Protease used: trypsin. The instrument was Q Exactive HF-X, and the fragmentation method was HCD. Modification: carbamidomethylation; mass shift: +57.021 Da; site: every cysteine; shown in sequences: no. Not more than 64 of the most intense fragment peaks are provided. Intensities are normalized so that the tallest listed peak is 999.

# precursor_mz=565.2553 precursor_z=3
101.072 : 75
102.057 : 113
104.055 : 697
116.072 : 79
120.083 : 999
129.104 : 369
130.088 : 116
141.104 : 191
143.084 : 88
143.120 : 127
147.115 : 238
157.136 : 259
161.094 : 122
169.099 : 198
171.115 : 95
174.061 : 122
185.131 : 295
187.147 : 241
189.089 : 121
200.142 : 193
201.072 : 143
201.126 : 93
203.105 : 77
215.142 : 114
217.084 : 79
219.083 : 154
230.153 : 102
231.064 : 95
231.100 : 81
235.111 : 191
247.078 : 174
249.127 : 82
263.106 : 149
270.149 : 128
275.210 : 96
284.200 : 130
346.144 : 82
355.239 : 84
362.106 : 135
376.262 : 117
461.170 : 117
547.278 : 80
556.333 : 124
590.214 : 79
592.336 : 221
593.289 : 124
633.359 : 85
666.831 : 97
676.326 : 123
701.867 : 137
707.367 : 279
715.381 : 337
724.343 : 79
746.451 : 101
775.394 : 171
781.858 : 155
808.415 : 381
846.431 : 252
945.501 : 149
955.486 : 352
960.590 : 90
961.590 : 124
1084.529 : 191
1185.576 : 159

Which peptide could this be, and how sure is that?
MDDFTEFTDSETKK (prob. 0.99)

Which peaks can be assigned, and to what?
y1 147.115
y2 275.210
y3 376.262
y5 592.336
y6 707.367
y7 808.415
y8 955.486
y9 1084.529
y10 1185.576
y10++ 593.289
y11++ 666.831
y12++ 724.343
y13++ 781.858
b2 247.078
b3 362.106
y1-H2O 129.104
y1-NH3 130.088
a2 219.083
TD-CO internal 189.089
TE-CO internal 203.105
TD internal 217.084
TK internal 230.153
DD internal 231.064
TE internal 231.100
DF-CO internal 235.111
FT internal 249.127
DF internal 263.106
E immonium 102.057
M immonium 104.055
F immonium 120.083